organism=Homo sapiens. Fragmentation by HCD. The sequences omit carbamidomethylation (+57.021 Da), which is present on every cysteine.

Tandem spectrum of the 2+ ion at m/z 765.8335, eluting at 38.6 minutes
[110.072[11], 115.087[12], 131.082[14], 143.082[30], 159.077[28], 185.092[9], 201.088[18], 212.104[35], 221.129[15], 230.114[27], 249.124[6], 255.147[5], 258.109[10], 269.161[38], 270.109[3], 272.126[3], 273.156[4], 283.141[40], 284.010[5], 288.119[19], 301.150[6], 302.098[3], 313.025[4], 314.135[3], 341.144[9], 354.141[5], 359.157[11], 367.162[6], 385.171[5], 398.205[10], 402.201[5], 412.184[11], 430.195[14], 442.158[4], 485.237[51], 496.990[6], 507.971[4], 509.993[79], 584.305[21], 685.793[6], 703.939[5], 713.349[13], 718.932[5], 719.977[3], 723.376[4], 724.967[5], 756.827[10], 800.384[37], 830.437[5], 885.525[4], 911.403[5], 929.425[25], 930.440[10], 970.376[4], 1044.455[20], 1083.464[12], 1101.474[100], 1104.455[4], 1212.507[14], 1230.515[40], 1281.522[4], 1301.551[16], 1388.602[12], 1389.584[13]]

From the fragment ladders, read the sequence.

The precursor is at m/z 765.8335, its charge is 2+, and its neutral mass is 1529.652 Da.

Starting from water plus a proton (19.018), the y series reads from the C-terminus:
y2 269.161: +250.143 = possibly H + L/I (order not shown)
y3 398.205: +129.044 = E
y4 485.237: +87.032 = S
y5 584.305: +99.068 = V
y6 713.349: +129.044 = E
y7 800.384: +87.035 = S
y8 929.425: +129.041 = E
y9 1044.455: +115.030 = D
y10 1101.474: +57.019 = G
y11 1230.515: +129.041 = E
y12 1301.551: +71.036 = A
Going from the last y ion to the whole peptide (MH+): 229.11 = possibly Q + T (order not shown)

Stepping through the b ions from the N-terminus, beginning from a proton (1.007):
b2 143.082: +142.075 = tentatively A + A
b3 230.114: +87.032 = S
b4 301.150: +71.036 = A
b5 430.195: +129.045 = E

The steps fix [gap 142.075]SAEGDESEVSE[gap 250.143], where a mass stands for residues that they leave open.

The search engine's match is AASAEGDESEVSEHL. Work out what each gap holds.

142.075 Da is AA, whose residues add up to 142.074.
250.143 Da is HL, whose residues add up to 250.143.
The whole peptide comes to 1529.648 Da, against 1529.652 measured.

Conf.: 99%
Ion assignments: 110.072 = immonium H | 115.087 = a2 | 131.082 = internal AS-28 | 143.082 = b2 | 159.077 = internal AS | 201.088 = internal AE | 212.104 = b3-18 | 230.114 = b3 | 258.109 = internal AEG | 269.161 = y2 | 270.109 = internal SAE-18 | 273.156 = a4 | 283.141 = b4-18 | 288.119 = internal SAE | 301.150 = b4 | 302.098 = internal EGD | 354.141 = internal SEH | 359.157 = internal ASAE | 398.205 = y3 | 402.201 = a5 | 412.184 = b5-18 | 430.195 = b5 | 485.237 = y4 | 584.305 = y5 | 685.793 = y13-18(2+) | 713.349 = y6 | 756.827 = parent-18(2+) | 800.384 = y7 | 929.425 = y8 | 1044.455 = y9 | 1083.464 = y10-18 | 1101.474 = y10 | 1212.507 = y11-18 | 1230.515 = y11 | 1301.551 = y12